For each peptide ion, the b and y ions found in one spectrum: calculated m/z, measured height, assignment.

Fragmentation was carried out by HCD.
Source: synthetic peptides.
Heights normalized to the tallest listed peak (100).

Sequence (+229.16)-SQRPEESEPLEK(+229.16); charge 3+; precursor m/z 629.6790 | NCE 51
301.185	15	b3²⁺
317.202	89	b1
349.711	4	b4²⁺
376.276	100	y1
414.232	26	b5²⁺
445.261	80	b2
478.754	28	b6²⁺
505.318	87	y2
522.270	11	b7²⁺
586.791	19	b8²⁺
601.362	20	b3
618.402	54	y3
635.317	19	b9²⁺
698.415	4	b4
715.455	52	y4
827.457	15	b5
931.530	4	y6
956.500	15	b6
1043.532	6	b7
1172.574	11	b8

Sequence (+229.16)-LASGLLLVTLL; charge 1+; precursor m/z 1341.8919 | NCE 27
343.254	5	b1
414.291	8	b2
501.323	6	b3
671.429	22	b5
784.513	51	b6
897.597	80	b7
996.665	100	b8
1097.713	53	b9
1210.797	26	b10

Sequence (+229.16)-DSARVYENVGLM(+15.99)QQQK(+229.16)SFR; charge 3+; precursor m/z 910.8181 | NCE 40
175.119	100	y1
322.187	22	y2
330.187	18	b4²⁺
345.197	57	b1
383.742	7	y4²⁺
409.219	21	y3
432.229	27	b2
447.772	6	y5²⁺
503.266	27	b3
525.775	24	b7²⁺
575.830	9	y7²⁺
582.796	39	b8²⁺
632.330	16	b9²⁺
659.367	19	b4
660.841	50	b10²⁺
717.383	23	b11²⁺
766.477	7	y4
894.536	11	y5
905.478	19	y13²⁺
921.499	7	b6
1022.594	11	y6
1050.542	14	b7
1150.653	9	y7
1164.585	12	b8

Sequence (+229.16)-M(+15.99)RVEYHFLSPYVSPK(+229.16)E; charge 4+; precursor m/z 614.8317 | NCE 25
148.060	3	y1
301.689	50	y3²⁺
345.205	44	y4²⁺
394.739	3	y5²⁺
403.541	2	b7³⁺
470.246	9	b9³⁺
502.597	15	b10³⁺
505.318	10	y2
524.797	12	y7²⁺
531.274	5	b6²⁺
556.952	40	b11³⁺
568.313	4	y8²⁺
589.974	20	b12³⁺
602.371	100	y3
604.808	6	b7²⁺
618.985	34	b13³⁺
661.350	19	b8²⁺
689.403	74	y4
704.866	40	b9²⁺
753.392	1	b10²⁺
788.472	12	y5
834.924	60	b11²⁺
884.458	20	b12²⁺
927.974	7	b13²⁺
951.535	2	y6

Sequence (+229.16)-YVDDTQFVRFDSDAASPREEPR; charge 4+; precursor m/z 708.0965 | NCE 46
175.119	44	y1
272.172	100	y2
338.177	2	y9³⁺
392.209	3	y6²⁺
393.234	23	b1
401.214	4	y3
435.725	1	y7²⁺
492.302	11	b2
506.762	10	y9²⁺
530.257	6	y4
607.329	20	b3
607.792	3	y11²⁺
722.356	28	b4
767.376	3	b18³⁺
783.411	1	y6
808.401	5	b11²⁺
810.391	2	b19³⁺
823.404	7	b5
851.917	1	b12²⁺
853.405	4	b20³⁺
909.431	10	b13²⁺
944.949	1	b14²⁺
951.462	7	b6
1098.531	2	b7

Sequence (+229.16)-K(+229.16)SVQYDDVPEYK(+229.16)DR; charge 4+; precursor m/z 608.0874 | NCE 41
175.119	93	y1
290.146	5	y2
294.218	15	b1²⁺
324.206	1	y3²⁺
337.734	36	b2²⁺
387.268	37	b3²⁺
405.737	31	y4²⁺
451.297	46	b4²⁺
470.258	2	y5²⁺
518.785	37	y6²⁺
532.829	7	b5²⁺
568.319	65	y7²⁺
587.428	4	b1
590.342	28	b6²⁺
625.833	12	y8²⁺
647.856	100	b7²⁺
674.460	2	b2
697.390	9	b8²⁺
752.410	7	b13³⁺
764.878	3	y10²⁺
773.529	2	b3
810.467	4	y4
828.907	2	y11²⁺
878.441	2	y12²⁺
901.587	2	b4
921.957	2	y13²⁺
939.510	2	y5
1036.562	11	y6
1135.631	1	y7

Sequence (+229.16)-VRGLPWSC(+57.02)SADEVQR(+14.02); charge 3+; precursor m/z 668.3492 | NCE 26
189.135	32	y1
328.226	7	b4²⁺
376.753	7	b5²⁺
416.262	25	y3
469.792	29	b6²⁺
513.308	37	b7²⁺
545.304	56	y4
593.324	33	b8²⁺
636.840	25	b9²⁺
660.331	40	y5
672.358	39	b10²⁺
674.801	14	y11²⁺
729.872	100	b11²⁺
731.368	28	y6
794.393	49	b12²⁺
818.400	24	y7
843.927	23	b13²⁺
907.956	38	b14²⁺
978.431	12	y8
1065.463	16	y9

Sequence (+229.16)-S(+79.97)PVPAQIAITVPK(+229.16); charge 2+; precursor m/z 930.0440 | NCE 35
376.276	14	y1
397.169	35	b1
473.328	100	y2
572.397	10	y3
593.290	24	b3
633.903	2	y10²⁺
673.445	13	y4
761.380	2	b5
786.529	5	y5
857.566	8	y6
889.438	5	b6
970.650	3	y7
1002.522	2	b7
1073.559	2	b8
1098.708	1	y8
1186.643	2	b9
1266.798	7	y10
1386.760	1	b11
1462.919	3	y12

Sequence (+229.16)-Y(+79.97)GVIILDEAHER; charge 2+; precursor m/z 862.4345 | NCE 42
175.119	93	y1
304.162	19	y2
441.220	17	y3
473.200	35	b1
512.258	52	y4
530.221	46	b2
629.290	80	b3
641.300	100	y5
742.374	74	b4
756.327	14	y6
855.458	42	b5
869.411	17	y7
968.542	10	b6
982.495	14	y8
1083.569	34	b7
1095.579	18	y9
1212.611	12	b8
1251.669	15	y11
1283.649	8	b9

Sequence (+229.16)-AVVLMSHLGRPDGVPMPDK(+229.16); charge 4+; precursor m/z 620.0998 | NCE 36
294.681	28	y3²⁺
301.207	5	b1
360.202	2	y4²⁺
376.276	42	y1
400.276	10	b2
408.728	2	y5²⁺
484.283	5	b7²⁺
491.303	22	y2
499.344	17	b3
502.620	6	b12³⁺
521.627	14	b13³⁺
540.826	2	b8²⁺
554.650	14	b14³⁺
587.001	6	b15³⁺
588.355	100	y3
612.428	19	b4
647.387	5	b10²⁺
699.374	7	y11²⁺
719.396	10	y4
743.469	9	b5
753.427	15	b12²⁺
755.916	7	y12²⁺
781.937	37	b13²⁺
816.449	10	y5
824.446	4	y13²⁺
830.501	10	b6
831.472	57	b14²⁺
867.962	3	y14²⁺
879.998	3	b15²⁺
933.482	1	y15²⁺
945.518	4	b16²⁺
972.539	2	y7